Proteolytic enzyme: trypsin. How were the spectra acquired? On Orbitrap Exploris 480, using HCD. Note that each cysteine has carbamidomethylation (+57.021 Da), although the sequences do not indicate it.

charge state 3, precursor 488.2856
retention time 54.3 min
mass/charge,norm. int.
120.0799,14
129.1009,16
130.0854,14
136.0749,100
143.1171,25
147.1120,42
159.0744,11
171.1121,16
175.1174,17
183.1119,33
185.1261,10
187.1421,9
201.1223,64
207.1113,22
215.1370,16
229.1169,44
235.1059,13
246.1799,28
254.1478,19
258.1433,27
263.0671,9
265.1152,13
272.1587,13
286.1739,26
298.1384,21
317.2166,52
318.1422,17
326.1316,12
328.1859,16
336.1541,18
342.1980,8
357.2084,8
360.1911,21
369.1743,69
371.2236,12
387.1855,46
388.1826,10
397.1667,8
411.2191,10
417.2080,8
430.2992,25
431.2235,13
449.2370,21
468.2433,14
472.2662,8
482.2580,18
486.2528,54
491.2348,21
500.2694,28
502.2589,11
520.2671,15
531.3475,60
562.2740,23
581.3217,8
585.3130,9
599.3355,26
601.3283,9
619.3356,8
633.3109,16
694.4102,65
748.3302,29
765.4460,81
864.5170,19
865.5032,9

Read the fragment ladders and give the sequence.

The precursor appears at m/z 488.2856 with charge 3+; its neutral mass is 1461.835 Da.

The y ions, taken from the C-terminus, build up from water plus a proton (19.018):
y1 147.1120: +128.0942 = K
y2 246.1799: +99.0679 = V
y3 317.2166: +71.0367 = A
y4 430.2992: +113.0826 = L/I
y5 531.3475: +101.0483 = T
y6 694.4102: +163.0627 = Y
y7 765.4460: +71.0358 = A
y8 864.5170: +99.0710 = V
Delta (MH+ - last y): 598.33 = a gap, not read here

Stepping through the b ions from the N-terminus, beginning from a proton (1.007):
b2 229.1169: +228.1096 = tentatively D + L/I, or E + V, or M + P, order unknown
b3 342.1980: +113.0811 = L/I
b5 500.2694: +158.0714 = tentatively A + S, or G + T, order unknown
b6 599.3355: +99.0661 = V

Reading, N- to C-terminus: {228.1096}L{158.0714}VVAYTLAVK (unresolved stretches are given as masses). Leu and Ile weigh the same, so both are written L.

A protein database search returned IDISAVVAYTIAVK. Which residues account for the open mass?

228.1096 Da is ID, whose residues add up to 228.111.
158.0714 Da is SA, whose residues add up to 158.069.
Its calculated mass is 1461.844 Da, and the precursor gives 1461.835.

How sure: 0.99
Peak annotations:
129.1009 → y1-H2O+
130.0854 → y1-NH3+
136.0749 → immonium Y
143.1171 → int(AV-CO)
147.1120 → y1+
159.0744 → int(SA)
171.1121 → int(AV)
185.1261 → int(IA)
187.1421 → int(TI-CO)
201.1223 → a2+
207.1113 → int(AY-CO)
215.1370 → int(TI)
229.1169 → b2+
235.1059 → int(AY)
246.1799 → y2+
254.1478 → int(ISA-H2O)
258.1433 → int(SAV)
265.1152 → int(YT)
272.1587 → int(ISA)
286.1739 → int(TIA)
317.2166 → y3+
318.1422 → int(AYT-H2O)
336.1541 → int(AYT)
342.1980 → b3+
357.2084 → int(SAVV)
387.1855 → int(DISA)
411.2191 → b4-H2O+
430.2992 → y4+
449.2370 → int(AYTI)
482.2580 → b5-H2O+
500.2694 → b5+
531.3475 → y5+
581.3217 → b6-H2O+
599.3355 → b6+
694.4102 → y6+
765.4460 → y7+
864.5170 → y8+